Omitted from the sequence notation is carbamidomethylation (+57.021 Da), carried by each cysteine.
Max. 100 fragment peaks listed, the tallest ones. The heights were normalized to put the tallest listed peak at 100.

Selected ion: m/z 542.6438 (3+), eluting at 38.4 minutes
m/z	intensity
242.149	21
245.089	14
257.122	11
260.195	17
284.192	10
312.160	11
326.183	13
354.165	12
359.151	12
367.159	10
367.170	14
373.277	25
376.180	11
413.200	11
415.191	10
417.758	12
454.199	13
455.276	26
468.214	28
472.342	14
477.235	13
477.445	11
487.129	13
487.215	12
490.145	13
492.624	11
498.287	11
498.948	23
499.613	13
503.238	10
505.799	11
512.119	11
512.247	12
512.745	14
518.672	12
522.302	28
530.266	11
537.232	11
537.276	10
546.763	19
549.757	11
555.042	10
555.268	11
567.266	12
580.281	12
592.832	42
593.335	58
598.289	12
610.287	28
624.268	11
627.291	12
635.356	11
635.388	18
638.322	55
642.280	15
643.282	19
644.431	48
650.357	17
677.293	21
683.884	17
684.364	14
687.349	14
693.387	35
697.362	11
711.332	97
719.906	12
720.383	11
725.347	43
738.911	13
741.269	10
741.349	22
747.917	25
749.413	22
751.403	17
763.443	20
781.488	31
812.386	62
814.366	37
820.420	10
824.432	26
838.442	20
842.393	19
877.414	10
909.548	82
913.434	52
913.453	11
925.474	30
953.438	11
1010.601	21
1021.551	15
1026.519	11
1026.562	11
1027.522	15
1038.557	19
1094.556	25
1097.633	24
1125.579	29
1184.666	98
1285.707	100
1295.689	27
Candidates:
- LQVTSSTGAHTAVLIK, firm, 99%
Formula: C71H124N20O23 | Explained intensity: 32% | Bonds covered: 11 of 15 | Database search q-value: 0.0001 | Source protein: Very low-density lipoprotein receptor-like (lrp13, A0A8C9ZWA4) | Order not fixed by the main ion series: L1-Q2, G8-A9, T11-A12, I15-K16
Annotation:
b2: 242.149
y2: 260.195
int TGAH: 367.170
y3: 373.277
y8-H2O²⁺: 417.758
y9²⁺: 455.276
y4: 472.342
y10²⁺: 505.799
y12²⁺: 592.832
y12²⁺ M+1: 593.335
y6: 644.431
y14-H2O²⁺: 683.884
y15-H2O²⁺: 747.917
y7: 781.488
y9: 909.548
y10: 1010.601
y11: 1097.633
y12: 1184.666
y13: 1285.707

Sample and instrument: Cleavage enzyme: trypsin. Data acquired on timsTOF Pro.